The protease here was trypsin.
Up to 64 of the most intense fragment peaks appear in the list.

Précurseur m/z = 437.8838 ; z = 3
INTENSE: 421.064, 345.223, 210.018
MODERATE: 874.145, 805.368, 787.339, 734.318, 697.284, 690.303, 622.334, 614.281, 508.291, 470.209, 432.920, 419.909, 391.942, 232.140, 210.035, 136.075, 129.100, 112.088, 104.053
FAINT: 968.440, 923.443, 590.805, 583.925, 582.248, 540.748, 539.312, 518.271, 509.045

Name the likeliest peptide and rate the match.
* MKETAENYLGR 0.99

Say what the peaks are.
- y2, 232.14
- y3, 345.22
- y4, 508.29
- y5, 622.33
- y8, 923.44
- y10²⁺, 590.81
- b6, 690.30
- b9²⁺, 540.75
- y7-NH3, 805.37
- b7-NH3, 787.34
- imm M, 104.05
- imm R-NH3, 112.09
- imm Y, 136.08

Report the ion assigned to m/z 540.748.
What appears at m/z 540.748 is b9²⁺, namely the first 9 residues (MKETAENYL), charge 2+.

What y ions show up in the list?
y2, y3, y4, y5, y8 and y10.

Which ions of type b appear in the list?
b6 and b9.

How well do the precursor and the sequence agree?
The computed m/z is 437.8836; the error is therefore +0.5 ppm.